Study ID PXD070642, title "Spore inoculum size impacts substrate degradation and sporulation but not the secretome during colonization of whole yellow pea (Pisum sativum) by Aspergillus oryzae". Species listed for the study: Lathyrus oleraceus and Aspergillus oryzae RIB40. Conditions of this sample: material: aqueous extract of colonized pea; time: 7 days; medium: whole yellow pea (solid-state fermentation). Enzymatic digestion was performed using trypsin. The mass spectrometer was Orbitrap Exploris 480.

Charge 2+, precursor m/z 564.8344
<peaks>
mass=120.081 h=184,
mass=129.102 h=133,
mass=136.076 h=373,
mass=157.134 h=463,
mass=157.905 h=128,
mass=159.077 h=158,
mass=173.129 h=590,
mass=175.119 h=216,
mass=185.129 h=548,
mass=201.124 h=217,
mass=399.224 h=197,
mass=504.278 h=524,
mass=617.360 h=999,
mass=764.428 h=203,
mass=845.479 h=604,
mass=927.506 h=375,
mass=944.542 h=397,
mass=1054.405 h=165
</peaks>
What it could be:
#1 ALVDILEISR (almost certain)
Theoretical neutral mass: 1127.6550 Da | Cleavages seen: 6 of 9 | Protein match: DNA, SC113 (AO090113000146, Q2U5H0) | Location: 259-268 | Precursor neutral mass: 1127.654 Da | Order not fixed by the main ion series: A1-L2, E7-S9
Assigned peaks:
y5: 617.360
y7: 845.479
int. IS-CO: 173.129
b2: 185.129
y4: 504.278
a2: 157.134
y8: 944.542
y8-NH3: 927.506
int. IS: 201.124
y1: 175.119
b4: 399.224